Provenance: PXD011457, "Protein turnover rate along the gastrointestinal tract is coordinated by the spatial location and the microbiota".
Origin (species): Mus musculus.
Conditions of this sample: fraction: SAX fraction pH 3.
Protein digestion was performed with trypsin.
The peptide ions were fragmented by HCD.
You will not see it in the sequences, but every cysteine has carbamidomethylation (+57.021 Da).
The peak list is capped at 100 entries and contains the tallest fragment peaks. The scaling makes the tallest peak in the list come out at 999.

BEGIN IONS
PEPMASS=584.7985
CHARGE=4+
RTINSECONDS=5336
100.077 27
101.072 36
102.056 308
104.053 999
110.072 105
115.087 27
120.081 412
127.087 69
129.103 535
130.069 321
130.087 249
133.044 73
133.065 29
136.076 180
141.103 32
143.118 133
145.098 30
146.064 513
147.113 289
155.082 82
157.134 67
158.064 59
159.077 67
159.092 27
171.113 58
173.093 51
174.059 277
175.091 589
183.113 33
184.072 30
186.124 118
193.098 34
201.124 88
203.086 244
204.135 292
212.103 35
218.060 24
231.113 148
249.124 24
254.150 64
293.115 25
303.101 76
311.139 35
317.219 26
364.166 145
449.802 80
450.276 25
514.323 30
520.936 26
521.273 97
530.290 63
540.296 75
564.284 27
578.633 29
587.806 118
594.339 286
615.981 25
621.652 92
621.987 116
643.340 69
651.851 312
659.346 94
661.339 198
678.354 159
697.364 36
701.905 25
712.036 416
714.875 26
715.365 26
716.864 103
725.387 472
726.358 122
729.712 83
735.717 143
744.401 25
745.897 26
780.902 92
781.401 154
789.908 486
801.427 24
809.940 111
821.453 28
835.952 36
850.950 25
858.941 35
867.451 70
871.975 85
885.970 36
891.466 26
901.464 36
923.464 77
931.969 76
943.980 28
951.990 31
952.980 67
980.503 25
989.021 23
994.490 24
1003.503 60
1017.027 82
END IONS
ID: MATGIEDSELRRTLQSLACGK (prob. 98%)
Monoisotopic mass: 2335.1624 Da
Matched intensity: 45%
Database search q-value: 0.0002
Source protein: Cullin-4A (Cul4a, Q3TCH7)
Residues: 615-635
Species: Mus musculus
Order not shown by the fragments: S8-E9, L10-A18
Peaks accounted for:
mz,ion
101.07,Q immonium
102.06,E immonium
104.05,M immonium
129.10,y1-H2O
130.09,y1-NH3
133.04,C(cam) immonium
147.11,y1
175.09,a2
186.12,y2-H2O
203.09,b2
204.14,y2
364.17,y3
540.30,y14³⁺
578.63,y15³⁺
621.65,y16³⁺
621.99,y16³⁺+i
659.35,y17³⁺
678.35,y18³⁺
701.91,y12²⁺
712.04,y19³⁺
735.72,y20³⁺
801.43,y14-NH3²⁺
809.94,y14²⁺
858.94,y15-NH3²⁺
867.45,y15²⁺
923.46,y16-NH3²⁺
931.97,y16²⁺
1017.03,y18²⁺